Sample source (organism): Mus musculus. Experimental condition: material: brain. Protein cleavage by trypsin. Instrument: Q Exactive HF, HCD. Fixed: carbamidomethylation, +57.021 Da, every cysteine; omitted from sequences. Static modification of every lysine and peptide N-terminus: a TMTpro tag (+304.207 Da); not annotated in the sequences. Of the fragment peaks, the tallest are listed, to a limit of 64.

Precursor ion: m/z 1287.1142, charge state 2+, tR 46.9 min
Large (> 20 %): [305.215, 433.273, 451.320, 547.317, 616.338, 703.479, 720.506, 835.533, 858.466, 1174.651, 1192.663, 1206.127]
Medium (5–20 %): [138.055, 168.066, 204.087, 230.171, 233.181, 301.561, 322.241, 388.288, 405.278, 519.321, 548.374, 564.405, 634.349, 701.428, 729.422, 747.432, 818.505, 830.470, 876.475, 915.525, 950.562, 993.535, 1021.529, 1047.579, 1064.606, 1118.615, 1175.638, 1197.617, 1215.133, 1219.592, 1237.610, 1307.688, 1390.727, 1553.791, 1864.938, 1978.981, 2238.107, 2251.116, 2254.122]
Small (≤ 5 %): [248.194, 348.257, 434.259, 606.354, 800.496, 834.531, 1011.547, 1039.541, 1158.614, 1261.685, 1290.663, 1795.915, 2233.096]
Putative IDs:
- QNSLEY(+79.97)M(+15.99)DQNDDRLK [likely, 65%]
- QNS(+79.97)LEYM(+15.99)DQNDDRLK [unlikely, 35%]
Localization is not certain.
Protein match: Hepatic and glial cell adhesion molecule (Hepacam, Q640R3)
Position in protein: 278-292
Precursor neutral mass: 2572.214 Da
Fragment assignments (top candidate): tag ion 305.215, a1 405.278, b1 433.273, y1 451.320, a2 519.321, b2 547.317, y2 564.405, a3 606.354, b3-H2O 616.338, b3 634.349, y3-NH3 703.479, y3 720.506, b4-H2O 729.422, b4 747.432, y4-NH3 818.505, y4 835.533, b5-H2O 858.466, b5 876.475, y5 950.562, y6-NH3 1047.579, y6 1064.606, y7-H2O 1174.651, y7-NH3 1175.638, y7 1192.663, y8-NH3 1290.663, y8 1307.688, y9-CH4SO 1390.727